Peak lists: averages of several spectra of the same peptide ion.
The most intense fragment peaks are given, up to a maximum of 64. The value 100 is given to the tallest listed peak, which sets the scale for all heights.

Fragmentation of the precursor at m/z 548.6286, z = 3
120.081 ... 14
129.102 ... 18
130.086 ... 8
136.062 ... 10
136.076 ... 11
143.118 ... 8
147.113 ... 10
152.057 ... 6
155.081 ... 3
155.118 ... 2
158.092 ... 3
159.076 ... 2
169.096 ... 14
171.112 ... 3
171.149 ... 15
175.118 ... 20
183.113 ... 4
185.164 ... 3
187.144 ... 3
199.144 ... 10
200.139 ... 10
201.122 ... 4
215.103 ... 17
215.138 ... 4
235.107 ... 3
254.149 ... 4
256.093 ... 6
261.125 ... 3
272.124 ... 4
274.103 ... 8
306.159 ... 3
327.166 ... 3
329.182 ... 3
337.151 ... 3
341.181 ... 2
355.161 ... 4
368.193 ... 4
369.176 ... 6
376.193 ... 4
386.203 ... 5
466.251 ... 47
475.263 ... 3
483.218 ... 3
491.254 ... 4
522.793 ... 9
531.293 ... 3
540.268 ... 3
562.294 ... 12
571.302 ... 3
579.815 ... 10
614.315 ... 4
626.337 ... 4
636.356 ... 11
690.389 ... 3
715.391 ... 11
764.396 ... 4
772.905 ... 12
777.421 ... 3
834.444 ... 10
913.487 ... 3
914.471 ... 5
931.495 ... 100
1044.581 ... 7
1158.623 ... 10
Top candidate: VDGTINLPGSKSVSNR
Posterior probability: 99%
Not ruled out: none in contention
Mods: none; Elemental formula: C68H118N22O25; Backbone bonds with an ion: 14 of 15; Residues whose order the peaks leave open: S14-N15
Peak labels: 155.081 (int PG); 158.092 (y1-NH3); 159.076 (int GT); 175.118 (y1); 187.144 (int TI-CO); 215.103 (b2); 215.138 (int TI); 256.093 (int DGT-H2O); 272.124 (b3); 274.103 (int DGT); 329.182 (int TIN); 355.161 (b4-H2O); 376.193 (y3); 386.203 (int GTIN); 466.251 (y9^2); 475.263 (y4); 522.793 (y10^2); 562.294 (y5); 571.302 (y11-NH3^2); 579.815 (y11^2); 626.337 (b13-NH3^2); 636.356 (y12^2); 690.389 (y6); 715.391 (y14^2); 764.396 (y15-NH3^2); 772.905 (y15^2); 777.421 (y7); 834.444 (y8); 913.487 (y9-H2O); 914.471 (y9-NH3); 931.495 (y9); 1044.581 (y10); 1158.623 (y11)

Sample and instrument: Sampled organism(s): Escherichia coli. The fragments were produced by HCD.